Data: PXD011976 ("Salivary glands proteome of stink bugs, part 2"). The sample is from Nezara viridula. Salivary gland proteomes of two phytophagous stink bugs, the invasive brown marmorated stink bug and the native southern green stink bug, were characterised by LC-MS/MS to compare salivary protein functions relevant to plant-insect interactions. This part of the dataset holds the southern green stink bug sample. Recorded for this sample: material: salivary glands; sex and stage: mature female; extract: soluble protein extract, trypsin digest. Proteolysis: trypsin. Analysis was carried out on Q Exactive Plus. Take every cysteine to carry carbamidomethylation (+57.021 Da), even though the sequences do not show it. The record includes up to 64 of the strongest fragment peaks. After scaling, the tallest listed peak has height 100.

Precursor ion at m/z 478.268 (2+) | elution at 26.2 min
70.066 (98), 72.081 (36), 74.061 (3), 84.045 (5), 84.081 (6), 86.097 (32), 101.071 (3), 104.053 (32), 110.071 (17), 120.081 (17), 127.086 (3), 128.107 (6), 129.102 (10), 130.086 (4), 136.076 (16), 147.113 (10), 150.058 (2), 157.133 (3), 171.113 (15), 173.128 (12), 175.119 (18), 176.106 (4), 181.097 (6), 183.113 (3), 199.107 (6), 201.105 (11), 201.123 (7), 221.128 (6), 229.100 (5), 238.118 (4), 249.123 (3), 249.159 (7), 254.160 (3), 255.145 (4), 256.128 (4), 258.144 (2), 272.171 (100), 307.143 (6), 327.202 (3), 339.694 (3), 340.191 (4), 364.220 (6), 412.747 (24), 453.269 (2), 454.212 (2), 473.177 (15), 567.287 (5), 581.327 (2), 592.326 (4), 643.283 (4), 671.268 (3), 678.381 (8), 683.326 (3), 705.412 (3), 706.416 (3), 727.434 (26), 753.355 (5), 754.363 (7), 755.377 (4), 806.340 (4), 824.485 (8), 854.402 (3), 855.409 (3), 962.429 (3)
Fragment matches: {"147.113": "y1 +K", "727.434": "y6", "364.220": "y6 2+", "824.485": "y7 +P", "412.747": "y7 2+", "229.100": "b2 +MP", "129.102": "y1-H2O", "130.086": "y1-NH3", "258.144": "y2-NH3", "201.105": "a2", "453.269": "int PLEI", "581.327": "int PLEIQ", "678.381": "int PPLEIQ", "70.066": "imm(P)", "84.045": "imm(E-H2O)", "84.081": "imm(K-NH3)", "86.097": "imm(L/I)", "101.071": "imm(Q)", "104.053": "imm(M)"}
Peptide: MPPLEIQK
Confidence in the match: probable, 85%
Modifications: none
Elemental formula: C43H74N10O12S
Monoisotopic mass: 954.5208 Da
Cleavages seen: 3 of 7
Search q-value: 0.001
Protein: GAE domain-containing protein (NEZAVI_LOCUS12051, A0A9P0HK01)
Species: Nezara viridula
Precursor neutral mass: 954.521 Da
Order not shown by the fragments: P3-Q7